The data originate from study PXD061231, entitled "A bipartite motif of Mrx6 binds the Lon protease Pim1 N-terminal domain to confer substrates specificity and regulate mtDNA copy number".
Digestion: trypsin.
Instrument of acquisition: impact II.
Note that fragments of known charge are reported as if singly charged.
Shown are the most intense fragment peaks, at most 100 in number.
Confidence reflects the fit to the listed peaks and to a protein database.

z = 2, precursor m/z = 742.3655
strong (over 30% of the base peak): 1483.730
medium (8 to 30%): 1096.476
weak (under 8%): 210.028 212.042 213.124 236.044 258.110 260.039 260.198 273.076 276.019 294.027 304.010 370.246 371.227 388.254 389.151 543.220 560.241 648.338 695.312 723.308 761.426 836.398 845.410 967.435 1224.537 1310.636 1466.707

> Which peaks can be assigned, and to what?
260.198 -> y2 | 370.246 -> y3-H2O | 371.227 -> y3-NH3 | 388.254 -> y3 | 389.151 -> int(MEQ) | 543.220 -> b4-NH3 | 560.241 -> b4 | 648.338 -> y5 | 695.312 -> a5 | 723.308 -> b5 | 761.426 -> y6 | 836.398 -> b6 | 967.435 -> b7 | 1096.476 -> b8 | 1224.537 -> b9 | 1483.730 -> parent

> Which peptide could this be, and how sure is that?
  [Gln->pyro-Glu]-QREYYLMEQLK	very strong, 99%

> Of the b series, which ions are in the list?
b4, b5, b6, b7, b8 and b9.

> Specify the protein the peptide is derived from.
Lon protease homolog, mitochondrial (PIM1, P36775), residues 501 to 511.

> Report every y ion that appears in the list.
y2, y3, y5 and y6.